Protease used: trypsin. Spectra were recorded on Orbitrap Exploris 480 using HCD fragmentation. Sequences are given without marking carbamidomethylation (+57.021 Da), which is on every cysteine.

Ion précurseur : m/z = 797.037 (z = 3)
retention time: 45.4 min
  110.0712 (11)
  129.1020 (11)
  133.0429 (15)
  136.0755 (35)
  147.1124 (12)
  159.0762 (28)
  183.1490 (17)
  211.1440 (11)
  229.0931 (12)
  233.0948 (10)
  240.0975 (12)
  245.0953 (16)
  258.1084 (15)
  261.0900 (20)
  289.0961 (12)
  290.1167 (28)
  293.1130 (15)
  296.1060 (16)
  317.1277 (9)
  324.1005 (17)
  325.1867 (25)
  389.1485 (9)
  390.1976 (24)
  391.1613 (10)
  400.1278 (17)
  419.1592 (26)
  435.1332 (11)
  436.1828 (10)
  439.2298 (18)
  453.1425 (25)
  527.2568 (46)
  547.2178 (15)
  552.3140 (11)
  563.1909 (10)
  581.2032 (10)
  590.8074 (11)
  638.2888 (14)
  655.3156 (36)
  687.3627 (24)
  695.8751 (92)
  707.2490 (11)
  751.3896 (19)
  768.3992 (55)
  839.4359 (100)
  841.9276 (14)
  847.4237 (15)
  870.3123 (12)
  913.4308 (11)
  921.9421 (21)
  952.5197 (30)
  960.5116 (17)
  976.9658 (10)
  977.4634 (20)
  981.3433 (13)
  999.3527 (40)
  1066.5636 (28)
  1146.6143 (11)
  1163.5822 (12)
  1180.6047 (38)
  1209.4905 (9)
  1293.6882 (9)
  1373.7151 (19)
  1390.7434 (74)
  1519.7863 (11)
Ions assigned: 147.1124: y1 +K, 390.1976: y3 +NE, 527.2568: y4 +H, 655.3156: y5 +Q, 768.3992: y6 +I, 839.4359: y7 +A, 952.5197: y8 +L, 1066.5636: y9 +N, 1180.6047: y10 +N, 590.8074: y10++, 1293.6882: y11 +L, 1390.7434: y12 +P, 695.8751: y12++, 1519.7863: y13 +E, 841.9276: y14++ +Y, 921.9421: y15++ +C, 159.0762: b2 +TG, 290.1167: b3 +M, 419.1592: b4 +E, 547.2178: b5 +Q, 707.2490: b6 +C, 870.3123: b7 +Y, 999.3527: b8 +E, 1209.4905: b10 +PL, 129.1020: y1-H2O, 638.2888: y5-NH3, 1163.5822: y10-NH3, 1373.7151: y12-NH3, 687.3627: y12-NH3++, 751.3896: y13-H2O++, 913.4308: y15-NH3++, 976.9658: y16-H2O++, 977.4634: y16-NH3++, 981.3433: b8-H2O, 391.1613: a4, 183.1490: internal PL-CO, 211.1440: internal PL, 229.0931: internal NN, 233.0948: internal ME-CO, 240.0975: internal EQ-H2O, 258.1084: internal EQ, 261.0900: internal ME, 289.0961: internal QC, 293.1130: internal YE, 296.1060: internal CY-CO, 324.1005: internal CY, 325.1867: internal PLN, 389.1485: internal MEQ, 435.1332: internal CYE-H2O, 439.2298: internal PLNN, 453.1425: internal CYE, 552.3140: internal PLNNL, 581.2032: internal EQCY, 110.0712: imm(H), 133.0429: imm(C(cam)), 136.0755: imm(Y)
Ranking: {"TGMEQCYEPLNNLAIQHNEK": "about even", "TGMEQCYEPLNNLALQHNEK": "about even"}
Another precursor seems to contribute: MGQMSVLTGSQGEIR [z=2] - 317.1277: b3, 847.4237: y8, 960.5116: y9, 1146.6143: y11